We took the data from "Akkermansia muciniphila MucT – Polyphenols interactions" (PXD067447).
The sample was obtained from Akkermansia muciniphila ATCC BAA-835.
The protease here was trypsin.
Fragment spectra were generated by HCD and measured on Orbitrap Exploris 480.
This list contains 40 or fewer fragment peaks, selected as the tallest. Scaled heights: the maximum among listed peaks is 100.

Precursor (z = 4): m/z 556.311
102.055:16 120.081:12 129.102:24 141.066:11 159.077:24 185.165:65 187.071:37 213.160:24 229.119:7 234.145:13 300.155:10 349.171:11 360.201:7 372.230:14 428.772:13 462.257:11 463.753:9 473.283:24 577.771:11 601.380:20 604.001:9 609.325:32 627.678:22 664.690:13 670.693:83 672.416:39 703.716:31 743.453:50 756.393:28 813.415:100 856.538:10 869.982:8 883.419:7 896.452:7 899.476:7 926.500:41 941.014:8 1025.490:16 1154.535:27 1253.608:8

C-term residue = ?
R, that is, arginine.

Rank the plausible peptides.
IVEAAPREELEEIAAKLNAR (0.99)

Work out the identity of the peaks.
102.055 imm E | 185.165 a2 | 213.160 b2 | 229.119 int VE | 360.201 y3 | 372.230 y7 2+ | 428.772 y8 2+ | 473.283 y4 | 601.380 y5 | 604.001 y16 3+ | 627.678 y17 3+ | 670.693 y18 3+ | 672.416 y6 | 703.716 y19 3+ | 743.453 y7 | 856.538 y8 | 869.982 y15 2+ | 941.014 y17 2+
Likely co-fragmented peptide: GELGFFLDSK (2+, m/z 556.79): 187.071 b2 | 234.145 y2 | 300.155 b3 | 349.171 y3 | 462.257 y4 | 609.325 y5 | 756.393 y6 | 813.415 y7 | 926.500 y8